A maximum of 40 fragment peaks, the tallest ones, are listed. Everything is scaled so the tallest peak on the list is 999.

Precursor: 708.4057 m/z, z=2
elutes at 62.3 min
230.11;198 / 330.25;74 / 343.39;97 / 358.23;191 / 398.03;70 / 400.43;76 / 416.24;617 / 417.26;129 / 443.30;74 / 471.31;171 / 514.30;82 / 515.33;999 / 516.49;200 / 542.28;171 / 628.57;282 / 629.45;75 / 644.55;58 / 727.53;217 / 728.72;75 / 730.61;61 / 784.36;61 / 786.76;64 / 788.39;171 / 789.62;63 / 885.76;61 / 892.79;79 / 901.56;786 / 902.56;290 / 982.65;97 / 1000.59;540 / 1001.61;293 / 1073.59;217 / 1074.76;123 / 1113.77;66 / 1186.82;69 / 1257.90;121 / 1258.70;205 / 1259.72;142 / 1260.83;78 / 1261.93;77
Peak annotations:
343.39 b1
400.43 b2
416.24 y4
417.26 y4 13C
514.30 y5-NH3
515.33 b3
516.49 b3 13C
628.57 b4
629.45 b4 13C
727.53 b5
728.72 b5 13C
784.36 b6
788.39 y8
901.56 y9
902.56 y9 13C
982.65 b8-H2O
1000.59 b8
1001.61 b8 13C
1073.59 y11
1074.76 y11 13C
1113.77 b9
Proposed peptide: (+229.16)-LGDLVGTDIAGR (confident, 99%)
Modified residues: a TMT 6/10/11-plex tag on the N-terminus
Precursor error: -1.0 ppm
Intensity explained: 73%
Cleavages seen: 8 of 11
Source protein: Argininosuccinate lyase (PCAL00307_LOCUS9289, A0A7S4E734)
Location: 114-125
Taxon: Pelagomonas calceolata
Neutral mass: 1414.797 Da
Order not shown by the fragments: T7-D8, A10-R12

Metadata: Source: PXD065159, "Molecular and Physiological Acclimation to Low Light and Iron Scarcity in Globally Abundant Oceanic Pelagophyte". Derived from Pelagomonas calceolata. Recorded for this sample: strain: CCMP1756; material: cells; medium: Aquil synthetic seawater; mixed conditions: iron replete, deplete and resupply at high and low light, day and night, plus pooled reference; fraction: 10. The digest was prepared with trypsin. Which instrument and fragmentation? LTQ Orbitrap Velos and CID. The fragment scans are low resolution (about ±0.5 m/z).